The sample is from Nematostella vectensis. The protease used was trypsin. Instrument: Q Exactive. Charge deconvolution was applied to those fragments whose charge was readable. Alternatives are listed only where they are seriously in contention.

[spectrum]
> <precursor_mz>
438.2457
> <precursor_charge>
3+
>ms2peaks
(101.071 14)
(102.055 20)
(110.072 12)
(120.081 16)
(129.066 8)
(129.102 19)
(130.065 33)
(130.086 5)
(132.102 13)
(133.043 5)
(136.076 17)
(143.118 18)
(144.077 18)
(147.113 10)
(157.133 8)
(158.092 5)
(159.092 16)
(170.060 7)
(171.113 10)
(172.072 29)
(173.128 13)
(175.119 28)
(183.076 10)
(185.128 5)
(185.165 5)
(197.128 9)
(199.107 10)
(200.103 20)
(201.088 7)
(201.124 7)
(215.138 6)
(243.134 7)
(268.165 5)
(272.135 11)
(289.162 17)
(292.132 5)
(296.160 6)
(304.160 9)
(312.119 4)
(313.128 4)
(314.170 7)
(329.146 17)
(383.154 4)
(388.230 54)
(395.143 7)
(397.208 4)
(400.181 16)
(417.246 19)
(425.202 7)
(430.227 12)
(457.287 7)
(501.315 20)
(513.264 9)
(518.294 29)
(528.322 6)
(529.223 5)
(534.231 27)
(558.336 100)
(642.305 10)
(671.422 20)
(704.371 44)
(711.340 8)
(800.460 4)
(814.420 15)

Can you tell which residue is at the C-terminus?
Arginine [R].

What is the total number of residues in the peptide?
12 residues in total.

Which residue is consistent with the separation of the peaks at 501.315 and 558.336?
Gap of 57.021 observed, consistent with residue mass 57.021 for glycine (G).

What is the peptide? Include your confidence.
AQEAIEIGLVNR
Confidence: confident, 99%
Could also be: none

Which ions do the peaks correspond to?
  101.071 Q immonium
  102.055 E immonium
  158.092 y1-NH3+
  175.119 y1+
  183.076 b2-NH3+
  200.103 b2+
  272.135 y2-NH3+
  289.162 y2+
  296.160 internal EAI-H2O
  312.119 b3-NH3+
  314.170 internal EAI
  329.146 b3+
  383.154 b4-NH3+
  388.230 y3+
  400.181 b4+
  501.315 y4+
  513.264 b5+
  558.336 y5+
  642.305 b6+
  671.422 y6+
  800.460 y7+

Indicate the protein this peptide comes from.
Uncharacterized protein (NEMVEDRAFT_v1g175175, A7SWZ6), residues 197 to 208.

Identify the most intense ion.
The signal at m/z 558.336 corresponds to y5+, namely the last 5 residues (GLVNR), charge 1+.

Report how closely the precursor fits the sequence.
A theoretical m/z of 438.2455 puts the error at +0.5 ppm.

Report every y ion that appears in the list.
y1, y2, y3, y4, y5, y6 and y7.